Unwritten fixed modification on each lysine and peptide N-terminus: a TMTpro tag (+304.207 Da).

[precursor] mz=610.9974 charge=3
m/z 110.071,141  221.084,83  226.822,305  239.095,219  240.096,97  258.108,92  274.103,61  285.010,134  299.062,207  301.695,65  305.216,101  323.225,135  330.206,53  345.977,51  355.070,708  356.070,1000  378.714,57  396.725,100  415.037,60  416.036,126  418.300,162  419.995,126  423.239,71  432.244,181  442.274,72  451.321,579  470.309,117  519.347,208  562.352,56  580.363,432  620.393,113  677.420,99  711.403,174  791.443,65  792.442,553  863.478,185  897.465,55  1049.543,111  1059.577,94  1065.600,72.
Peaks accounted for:
- 451.32: y1
- 580.36: y2
- 711.40: y3
- 897.47: y5
- 418.30: b1
- 519.35: b2
- 620.39: b3
- 677.42: b4
- 792.44: b5
- 863.48: b6
- 1049.54: b8
- 562.35: y2-H2O
- 258.11: int DAA
- 274.10: int TGD
- 305.22: cleaved tag
First choice: LTTGDAADAMEK
P(correct): 0.99
Could also be: none
Calculated mass: 1829.9690 Da
Backbone bonds with an ion: 11 of 11

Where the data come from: Digestion was done with trypsin. Mass spectrometer used: Orbitrap Fusion Lumos.